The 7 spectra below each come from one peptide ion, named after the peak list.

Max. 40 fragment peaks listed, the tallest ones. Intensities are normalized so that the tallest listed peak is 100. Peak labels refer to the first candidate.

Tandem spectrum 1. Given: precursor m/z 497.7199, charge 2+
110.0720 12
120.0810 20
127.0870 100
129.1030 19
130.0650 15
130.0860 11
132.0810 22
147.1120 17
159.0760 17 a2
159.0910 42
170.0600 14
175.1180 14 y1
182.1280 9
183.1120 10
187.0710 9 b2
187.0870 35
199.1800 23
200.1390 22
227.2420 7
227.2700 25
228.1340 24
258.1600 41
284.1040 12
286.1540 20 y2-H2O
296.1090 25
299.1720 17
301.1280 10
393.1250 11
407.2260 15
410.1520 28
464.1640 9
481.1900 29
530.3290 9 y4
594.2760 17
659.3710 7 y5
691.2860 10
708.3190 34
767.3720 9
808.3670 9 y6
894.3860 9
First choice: DAC[Methylthio]ELIER
Estimated confidence: strong, 90%
Competing matches: none close

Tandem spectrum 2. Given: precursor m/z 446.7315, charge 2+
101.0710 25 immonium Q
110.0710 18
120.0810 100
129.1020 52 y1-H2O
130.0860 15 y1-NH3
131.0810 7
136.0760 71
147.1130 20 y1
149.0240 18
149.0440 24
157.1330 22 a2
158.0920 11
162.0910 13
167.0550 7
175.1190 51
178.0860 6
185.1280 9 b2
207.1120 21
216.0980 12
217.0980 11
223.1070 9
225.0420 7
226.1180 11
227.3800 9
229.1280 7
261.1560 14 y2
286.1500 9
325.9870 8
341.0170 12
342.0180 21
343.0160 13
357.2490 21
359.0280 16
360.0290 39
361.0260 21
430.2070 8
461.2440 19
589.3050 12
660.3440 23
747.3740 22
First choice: LATSQMNK
Estimated confidence: strong, 90%
Competing matches: none close

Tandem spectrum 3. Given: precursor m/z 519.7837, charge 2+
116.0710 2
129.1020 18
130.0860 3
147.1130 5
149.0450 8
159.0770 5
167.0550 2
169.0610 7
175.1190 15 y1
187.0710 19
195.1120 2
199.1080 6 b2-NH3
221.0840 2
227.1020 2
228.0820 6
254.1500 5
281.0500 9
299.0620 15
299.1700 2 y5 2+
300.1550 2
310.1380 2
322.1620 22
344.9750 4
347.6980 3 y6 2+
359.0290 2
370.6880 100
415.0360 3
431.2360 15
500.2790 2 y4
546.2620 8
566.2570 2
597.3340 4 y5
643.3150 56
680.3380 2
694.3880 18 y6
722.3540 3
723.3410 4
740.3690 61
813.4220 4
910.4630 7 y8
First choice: KSEPPPLDR
Estimated confidence: strong, 90%
Competing matches: none close

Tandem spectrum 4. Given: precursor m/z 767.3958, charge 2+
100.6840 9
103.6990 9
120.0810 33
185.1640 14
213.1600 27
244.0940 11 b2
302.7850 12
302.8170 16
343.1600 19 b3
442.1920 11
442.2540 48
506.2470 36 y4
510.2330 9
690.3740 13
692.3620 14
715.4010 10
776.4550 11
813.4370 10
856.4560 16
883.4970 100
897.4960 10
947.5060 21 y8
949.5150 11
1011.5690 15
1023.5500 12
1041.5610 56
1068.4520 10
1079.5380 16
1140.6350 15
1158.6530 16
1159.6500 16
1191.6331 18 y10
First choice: ENVIMSQILPC[Methylthio]IK
Estimated confidence: strong, 90%
Competing matches: none close

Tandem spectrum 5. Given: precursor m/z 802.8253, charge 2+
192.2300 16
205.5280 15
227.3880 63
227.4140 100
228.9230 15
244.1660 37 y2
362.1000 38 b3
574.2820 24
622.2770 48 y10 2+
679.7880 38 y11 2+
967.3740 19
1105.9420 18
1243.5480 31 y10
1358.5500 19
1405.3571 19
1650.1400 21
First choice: MDDPEC[Methylthio]YFNSLPK
Estimated confidence: strong, 90%
Competing matches: none close

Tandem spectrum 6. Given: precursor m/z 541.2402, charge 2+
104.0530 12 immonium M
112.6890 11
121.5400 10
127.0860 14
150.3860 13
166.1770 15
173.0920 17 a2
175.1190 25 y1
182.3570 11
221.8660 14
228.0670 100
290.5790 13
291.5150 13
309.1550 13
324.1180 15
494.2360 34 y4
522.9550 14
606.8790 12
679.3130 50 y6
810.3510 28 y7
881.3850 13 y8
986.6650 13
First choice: EAAMGQGFDR
Estimated confidence: very strong, 99%
Competing matches: none close

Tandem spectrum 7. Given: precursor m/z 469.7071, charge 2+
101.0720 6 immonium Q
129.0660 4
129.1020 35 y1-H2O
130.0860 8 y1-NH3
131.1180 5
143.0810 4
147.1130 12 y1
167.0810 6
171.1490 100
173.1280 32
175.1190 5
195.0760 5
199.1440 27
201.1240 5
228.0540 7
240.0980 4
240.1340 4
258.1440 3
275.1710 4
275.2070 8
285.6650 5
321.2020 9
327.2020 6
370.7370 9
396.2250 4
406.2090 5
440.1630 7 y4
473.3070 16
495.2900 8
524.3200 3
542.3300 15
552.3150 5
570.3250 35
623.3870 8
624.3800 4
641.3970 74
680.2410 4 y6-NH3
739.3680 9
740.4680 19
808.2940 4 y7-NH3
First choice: IQQESGC[Methylthio]K
Estimated confidence: strong, 90%
Competing matches: none close

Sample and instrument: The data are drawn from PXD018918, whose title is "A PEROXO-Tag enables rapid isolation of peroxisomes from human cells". Organism: Homo sapiens. The protease used was trypsin. Source instrument: Q Exactive HF-X.